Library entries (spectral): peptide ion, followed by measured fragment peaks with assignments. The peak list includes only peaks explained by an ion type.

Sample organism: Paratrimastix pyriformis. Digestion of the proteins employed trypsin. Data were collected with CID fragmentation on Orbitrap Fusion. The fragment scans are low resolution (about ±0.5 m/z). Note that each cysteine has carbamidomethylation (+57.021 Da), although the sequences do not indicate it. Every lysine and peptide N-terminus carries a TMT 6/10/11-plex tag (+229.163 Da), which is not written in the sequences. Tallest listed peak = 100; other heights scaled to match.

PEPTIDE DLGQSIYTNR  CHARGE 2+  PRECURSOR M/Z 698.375
272.15	3	y(2)-NH3
345.27	39	b(1)
373.27	3	y(3)-NH3
390.29	3	y(3)
430.27	7	a(2)
458.33	13	b(2)
515.22	9	b(3)
536.24	7	y(4)-NH3
553.29	10	y(4)
615.37	4	a(4)
643.38	14	b(4)
666.58	18	y(5)
667.68	7	y(5) isotope
689.63	100	parent-H2O 2+
730.38	20	b(5)
753.45	12	y(6)
815.55	6	a(6)
825.41	15	b(6)-H2O
843.48	28	b(6)
844.63	3	b(6) isotope
864.39	2	y(7)-NH3
938.48	26	y(8)
978.55	3	a(7)
1051.76	46	y(9)
1107.54	7	b(8)
1221.75	11	b(9)
1222.80	5	b(9) isotope
Conf.: near certain